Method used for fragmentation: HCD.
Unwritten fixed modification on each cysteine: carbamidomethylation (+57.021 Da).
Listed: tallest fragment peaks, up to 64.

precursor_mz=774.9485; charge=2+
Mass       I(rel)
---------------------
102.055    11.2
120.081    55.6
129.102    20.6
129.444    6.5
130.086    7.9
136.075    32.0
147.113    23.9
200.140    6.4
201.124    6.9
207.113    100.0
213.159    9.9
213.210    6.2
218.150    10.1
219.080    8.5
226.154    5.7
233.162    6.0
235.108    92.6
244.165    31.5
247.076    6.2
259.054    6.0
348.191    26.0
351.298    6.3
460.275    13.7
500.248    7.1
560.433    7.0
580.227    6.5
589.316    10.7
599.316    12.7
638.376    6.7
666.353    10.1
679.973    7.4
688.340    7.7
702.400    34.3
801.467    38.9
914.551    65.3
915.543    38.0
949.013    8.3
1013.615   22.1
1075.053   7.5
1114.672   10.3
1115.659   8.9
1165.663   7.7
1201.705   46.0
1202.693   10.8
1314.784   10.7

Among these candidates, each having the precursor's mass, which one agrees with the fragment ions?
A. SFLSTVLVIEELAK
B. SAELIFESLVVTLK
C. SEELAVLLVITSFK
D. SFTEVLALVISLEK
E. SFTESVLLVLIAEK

The answer is A. b and y ions matched: 13 for A, 1 for B, 1 for C, 3 for D and 5 for E.

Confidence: 99%
Fragment matches:
| m/z | ion |
|---|---|
| 207.113 | a2 |
| 235.108 | b2 |
| 914.551 | y8 |
| 120.081 | imm(F) |
| 1201.705 | y11 |
| 801.467 | y7 |
| 702.400 | y6 |
| 348.191 | b3 |
| 147.113 | y1 |
| 1013.615 | y9 |
| 129.102 | y1-H2O |
| 460.275 | y4 |
| 102.055 | imm(E) |
| 589.316 | y5 |
| 1314.784 | y12 |
| 1114.672 | y10 |
| 218.150 | y2 |
| 213.159 | internal VL |
| 130.086 | y1-NH3 |
| 201.124 | y2-NH3 |
| 200.140 | y2-H2O |